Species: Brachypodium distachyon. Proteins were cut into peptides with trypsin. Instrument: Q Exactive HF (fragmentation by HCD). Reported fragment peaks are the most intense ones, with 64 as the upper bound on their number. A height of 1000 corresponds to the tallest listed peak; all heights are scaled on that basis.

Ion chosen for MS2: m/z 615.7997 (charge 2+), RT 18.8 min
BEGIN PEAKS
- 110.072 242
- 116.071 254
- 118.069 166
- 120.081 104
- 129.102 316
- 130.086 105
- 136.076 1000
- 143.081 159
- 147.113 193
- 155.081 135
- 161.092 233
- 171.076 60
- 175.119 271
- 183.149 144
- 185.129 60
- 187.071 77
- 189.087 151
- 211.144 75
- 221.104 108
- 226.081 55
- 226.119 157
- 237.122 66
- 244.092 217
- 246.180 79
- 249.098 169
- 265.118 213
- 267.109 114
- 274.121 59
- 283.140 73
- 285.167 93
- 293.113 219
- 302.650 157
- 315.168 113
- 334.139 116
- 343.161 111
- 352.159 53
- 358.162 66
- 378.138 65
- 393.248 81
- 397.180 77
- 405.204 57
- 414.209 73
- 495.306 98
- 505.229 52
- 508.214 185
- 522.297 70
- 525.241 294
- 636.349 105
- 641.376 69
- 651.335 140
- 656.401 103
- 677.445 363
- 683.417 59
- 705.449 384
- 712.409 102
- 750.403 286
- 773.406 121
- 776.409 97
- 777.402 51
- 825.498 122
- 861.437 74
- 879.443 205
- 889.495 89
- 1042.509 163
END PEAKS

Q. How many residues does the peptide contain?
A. Peptide length = 10 residues.

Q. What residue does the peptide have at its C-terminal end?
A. K (lysine).

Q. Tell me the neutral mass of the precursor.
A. The neutral mass is 1229.585 Da, from (m/z − 1.00728) × 2.

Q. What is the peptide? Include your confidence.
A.
* STYEVEEFVK - confident

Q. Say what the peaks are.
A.
120.081,F immonium
129.102,y_1-H2O+
130.086,y_1-NH3+
136.076,Y immonium
147.113,y_1+
161.092,a_2+
171.076,b_2-H2O+
189.087,b_2+
246.180,y_2+
334.139,b_3-H2O+
358.162,int. EVE
393.248,y_3+
505.229,int. VEEF
522.297,y_4+
651.335,y_5+
750.403,y_6+
861.437,y_7-H2O+
879.443,y_7+
1042.509,y_8+